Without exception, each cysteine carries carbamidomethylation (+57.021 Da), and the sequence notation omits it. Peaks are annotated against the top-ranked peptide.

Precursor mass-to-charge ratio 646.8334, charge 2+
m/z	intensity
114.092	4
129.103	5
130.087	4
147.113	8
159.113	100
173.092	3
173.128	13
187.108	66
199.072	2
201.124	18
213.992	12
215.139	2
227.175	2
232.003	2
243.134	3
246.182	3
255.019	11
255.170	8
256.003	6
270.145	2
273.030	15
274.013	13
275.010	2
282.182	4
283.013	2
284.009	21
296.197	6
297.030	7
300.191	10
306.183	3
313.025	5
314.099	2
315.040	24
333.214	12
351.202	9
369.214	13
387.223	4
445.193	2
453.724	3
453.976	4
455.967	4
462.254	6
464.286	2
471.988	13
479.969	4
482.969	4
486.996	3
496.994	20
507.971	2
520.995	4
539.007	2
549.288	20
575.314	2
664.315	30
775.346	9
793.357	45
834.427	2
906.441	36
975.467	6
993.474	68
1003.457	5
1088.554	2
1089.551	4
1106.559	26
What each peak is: 147.113: y1 +K; 246.182: y2 +V; 333.214: y3 +S; 462.254: y4 +E; 549.288: y5 +S; 664.315: y6 +D; 793.357: y7 +E; 906.441: y8 +L; 453.724: y8^2; 993.474: y9 +S; 1106.559: y10 +L; 187.108: b2 +SV; 300.191: b3 +L; 387.223: b4 +S; 129.103: y1-H2O; 130.087: y1-NH3; 775.346: y7-H2O; 975.467: y9-H2O; 1088.554: y10-H2O; 282.182: b3-H2O; 369.214: b4-H2O; 159.113: a2; 173.128: LS-CO internal; 201.124: LS internal; 215.139: LE-CO internal; 243.134: LE internal; 445.193: SLED internal
What it could be:
#1 SVLSLEDSESVK	0.99
Mods: none | Theoretical neutral mass: 1291.6507 Da | Mass error: +1.2 ppm | Explained intensity: 69%

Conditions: Sample: Homo sapiens. These are HCD spectra.